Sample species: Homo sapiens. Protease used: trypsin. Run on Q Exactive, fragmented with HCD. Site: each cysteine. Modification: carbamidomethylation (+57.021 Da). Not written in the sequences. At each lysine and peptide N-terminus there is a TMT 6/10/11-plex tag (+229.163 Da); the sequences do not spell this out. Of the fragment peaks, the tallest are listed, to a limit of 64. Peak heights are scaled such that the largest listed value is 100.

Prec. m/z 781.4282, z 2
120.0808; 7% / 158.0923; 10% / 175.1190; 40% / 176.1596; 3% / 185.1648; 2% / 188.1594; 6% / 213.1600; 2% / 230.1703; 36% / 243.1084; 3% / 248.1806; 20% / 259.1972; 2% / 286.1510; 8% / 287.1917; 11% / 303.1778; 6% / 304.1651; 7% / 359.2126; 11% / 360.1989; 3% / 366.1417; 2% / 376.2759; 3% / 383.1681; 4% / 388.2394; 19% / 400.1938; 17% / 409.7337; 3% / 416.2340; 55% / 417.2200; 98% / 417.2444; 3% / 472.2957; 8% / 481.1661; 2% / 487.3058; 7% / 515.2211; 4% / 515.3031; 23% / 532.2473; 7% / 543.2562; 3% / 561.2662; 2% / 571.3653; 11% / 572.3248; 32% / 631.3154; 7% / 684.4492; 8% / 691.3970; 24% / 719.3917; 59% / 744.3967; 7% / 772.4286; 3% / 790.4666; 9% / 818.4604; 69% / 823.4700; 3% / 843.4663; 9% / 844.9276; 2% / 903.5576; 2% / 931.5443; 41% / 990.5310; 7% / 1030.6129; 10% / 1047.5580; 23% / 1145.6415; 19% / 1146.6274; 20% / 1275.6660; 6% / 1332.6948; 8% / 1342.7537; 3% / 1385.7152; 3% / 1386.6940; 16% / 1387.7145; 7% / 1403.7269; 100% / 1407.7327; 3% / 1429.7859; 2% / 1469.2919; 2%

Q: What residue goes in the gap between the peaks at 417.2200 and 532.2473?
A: Peak-to-peak difference 115.0273; matches aspartate (D), residue mass 115.0269.

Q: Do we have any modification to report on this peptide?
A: No modifications to list.

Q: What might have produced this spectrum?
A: GEVGFVLVDNQR
Match confidence: 99%
Alternative assignments: nothing close

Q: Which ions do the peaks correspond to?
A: imm. F 120.0808, y1-NH3 158.0923, y1 175.1190, internal-VL-CO 185.1648, internal-VL 213.1600, intact tag 230.1703, internal-NQ 243.1084, a1 259.1972, y2-NH3 286.1510, b1 287.1917, y2 303.1778, internal-VGF 304.1651, a2 388.2394, y3-NH3 400.1938, b2 416.2340, y3 417.2200, a3 487.3058, y4-NH3 515.2211, b3 515.3031, y4 532.2473, b4 572.3248, y5 631.3154, a5 691.3970, b5 719.3917, y6 744.3967, prec-H2O++ 772.4286, a6 790.4666, b6 818.4604, y7 843.4663, b7 931.5443, y8 990.5310, b8 1030.6129, y9 1047.5580, b9 1145.6415, y10 1146.6274, y11 1275.6660

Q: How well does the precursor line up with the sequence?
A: Calculated m/z: 781.4304; error: -2.8 ppm.